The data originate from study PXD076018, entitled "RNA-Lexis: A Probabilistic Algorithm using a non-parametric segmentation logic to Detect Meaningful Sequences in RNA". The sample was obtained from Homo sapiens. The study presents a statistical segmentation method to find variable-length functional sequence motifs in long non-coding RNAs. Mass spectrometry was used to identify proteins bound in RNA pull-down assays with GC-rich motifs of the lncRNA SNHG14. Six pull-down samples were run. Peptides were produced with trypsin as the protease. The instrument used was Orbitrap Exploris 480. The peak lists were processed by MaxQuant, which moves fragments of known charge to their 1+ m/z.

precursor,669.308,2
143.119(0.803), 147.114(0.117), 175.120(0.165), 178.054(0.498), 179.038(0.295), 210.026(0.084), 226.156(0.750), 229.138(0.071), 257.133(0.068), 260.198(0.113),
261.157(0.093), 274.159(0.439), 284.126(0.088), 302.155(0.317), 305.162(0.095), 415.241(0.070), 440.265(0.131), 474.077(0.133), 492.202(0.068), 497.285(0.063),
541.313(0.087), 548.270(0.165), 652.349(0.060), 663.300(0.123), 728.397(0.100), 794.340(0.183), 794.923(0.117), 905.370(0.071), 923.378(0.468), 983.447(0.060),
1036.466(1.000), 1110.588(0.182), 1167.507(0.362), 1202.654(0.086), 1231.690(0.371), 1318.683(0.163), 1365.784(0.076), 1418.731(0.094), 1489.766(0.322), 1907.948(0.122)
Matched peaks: y1+ = 147.114 | y2+ = 261.157 | y5+ = 548.270 | y6+ = 663.300 | y7+ = 794.340 | y8+ = 923.378 | y9+ = 1036.466 | y10+ = 1167.507 | b2+ = 302.155 | b3+ = 415.241 | y8-H2O+ = 905.370 | a1+ = 143.119 | a2+ = 274.159
Candidate sequences:
- [Carbamidomethyl]-LMIEMDGTENK	leaning, 80%